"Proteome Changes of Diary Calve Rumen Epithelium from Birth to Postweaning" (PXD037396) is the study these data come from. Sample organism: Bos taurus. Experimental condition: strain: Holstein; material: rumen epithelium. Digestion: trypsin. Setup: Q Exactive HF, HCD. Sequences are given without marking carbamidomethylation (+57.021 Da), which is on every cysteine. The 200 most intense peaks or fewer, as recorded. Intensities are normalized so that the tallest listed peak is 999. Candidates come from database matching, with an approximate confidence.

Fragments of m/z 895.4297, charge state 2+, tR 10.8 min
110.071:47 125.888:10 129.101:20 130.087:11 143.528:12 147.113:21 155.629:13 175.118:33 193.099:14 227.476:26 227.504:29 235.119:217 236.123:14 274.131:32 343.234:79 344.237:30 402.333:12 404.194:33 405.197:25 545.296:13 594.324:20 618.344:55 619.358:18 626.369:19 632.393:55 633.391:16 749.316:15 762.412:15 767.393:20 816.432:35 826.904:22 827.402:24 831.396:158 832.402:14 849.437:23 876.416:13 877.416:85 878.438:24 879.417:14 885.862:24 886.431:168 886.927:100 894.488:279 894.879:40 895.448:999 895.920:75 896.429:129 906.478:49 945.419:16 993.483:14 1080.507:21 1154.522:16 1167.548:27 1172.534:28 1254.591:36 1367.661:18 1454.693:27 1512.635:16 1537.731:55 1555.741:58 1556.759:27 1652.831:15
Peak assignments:
y1+ +K 147.113
y6+ 618.344
y9+ +SGS 849.437
y11+ +GS 993.483
y12+ +S 1080.507
y13+ +S 1167.548
y14+ +S 1254.591
y15+ +L 1367.661
y16+ +S 1454.693
y17+ +T 1555.741
y18++ +P 826.904
b2+ +HP 235.119
y1-H2O+ 129.101
y1-NH3+ 130.087
y17-H2O+ 1537.731
b13-H2O+ 1154.522
b17-H2O+ 1512.635
p-H2O++ 886.431
immonium H 110.071
b2+ isotope 236.123
y18++ isotope 827.402
p-H2O++ isotope 886.927
Top candidate: HPTSLSSSGSSGSPSSSIK - 0.99
Modifications: none
Calculated mass: 1788.8490 Da
Bonds covered: 11 of 18
Organism: Bos taurus
Observed mass: 1788.845 Da